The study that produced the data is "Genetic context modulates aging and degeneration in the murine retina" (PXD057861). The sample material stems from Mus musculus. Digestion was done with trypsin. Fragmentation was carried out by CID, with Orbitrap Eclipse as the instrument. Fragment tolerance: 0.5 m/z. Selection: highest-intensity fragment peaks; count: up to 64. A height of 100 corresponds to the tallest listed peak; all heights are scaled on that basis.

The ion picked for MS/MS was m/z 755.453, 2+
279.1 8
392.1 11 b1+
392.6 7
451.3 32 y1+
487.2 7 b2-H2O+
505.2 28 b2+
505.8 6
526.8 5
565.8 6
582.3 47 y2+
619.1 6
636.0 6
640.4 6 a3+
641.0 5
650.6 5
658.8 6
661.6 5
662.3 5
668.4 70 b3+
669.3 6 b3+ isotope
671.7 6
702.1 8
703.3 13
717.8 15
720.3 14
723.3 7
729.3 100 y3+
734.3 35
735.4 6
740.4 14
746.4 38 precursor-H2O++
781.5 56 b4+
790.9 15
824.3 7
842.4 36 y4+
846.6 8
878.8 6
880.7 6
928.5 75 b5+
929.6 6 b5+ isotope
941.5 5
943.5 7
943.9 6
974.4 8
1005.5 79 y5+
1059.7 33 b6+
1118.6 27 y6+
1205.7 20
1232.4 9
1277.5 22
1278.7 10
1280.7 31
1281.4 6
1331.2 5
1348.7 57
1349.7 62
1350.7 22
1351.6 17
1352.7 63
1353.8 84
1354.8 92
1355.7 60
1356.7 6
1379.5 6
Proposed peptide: [TMTpro]-SIYLFMK[TMTpro] - 99%
Elemental formula: C60[13C]14H118N10[15N]4O16S
Calculated mass: 1508.8922 Da
Bond coverage: 6 of 6
From protein: MICOS complex subunit Mic27 (Apool, Q78IK4)
Order taken from the database: none